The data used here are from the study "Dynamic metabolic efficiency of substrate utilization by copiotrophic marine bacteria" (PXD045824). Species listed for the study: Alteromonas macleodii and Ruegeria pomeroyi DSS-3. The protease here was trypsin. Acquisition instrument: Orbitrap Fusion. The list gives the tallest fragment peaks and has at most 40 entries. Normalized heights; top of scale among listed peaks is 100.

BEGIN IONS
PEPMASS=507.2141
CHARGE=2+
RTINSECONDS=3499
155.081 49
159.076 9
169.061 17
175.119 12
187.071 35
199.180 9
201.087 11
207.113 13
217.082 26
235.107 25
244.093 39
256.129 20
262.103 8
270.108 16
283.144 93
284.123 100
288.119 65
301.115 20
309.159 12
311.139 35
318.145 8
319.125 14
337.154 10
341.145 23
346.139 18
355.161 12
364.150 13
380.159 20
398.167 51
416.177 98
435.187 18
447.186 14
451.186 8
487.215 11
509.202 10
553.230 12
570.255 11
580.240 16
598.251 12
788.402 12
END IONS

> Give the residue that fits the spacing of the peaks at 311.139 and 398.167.
A difference of 87.028 is observed; it matches serine (S), residue mass 87.032.

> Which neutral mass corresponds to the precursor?
Using (m/z − 1.00728) × 2, the mass is 1012.414 Da.

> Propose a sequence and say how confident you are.
YFSEAPGEGG, very high, 99%

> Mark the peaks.
int. PGE = 284.123; y5 = 416.177; a2 = 283.144; int. SEA = 288.119; b3 = 398.167; int. PG = 155.081; y3-H2O = 244.093; int. GE = 187.071; b2 = 311.139; int. SE = 217.082; int. FS = 235.107; int. PGEG = 341.145; y4-H2O = 301.115; b3-H2O = 380.159; int. FSEA = 435.187; int. FSE-H2O = 346.139; int. GE-H2O = 169.061; b5-H2O = 580.240; int. SEA-H2O = 270.108; y4 = 319.125; int. FS-CO = 207.113; int. FSE = 364.150; b5 = 598.251; int. EAPG = 355.161; int. EA = 201.087; y6 = 487.215; a5 = 570.255; b4-H2O = 509.202; int. GE-CO = 159.076; y3 = 262.103

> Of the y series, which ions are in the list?
y3, y4, y5 and y6.

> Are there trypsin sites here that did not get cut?
No missed sites.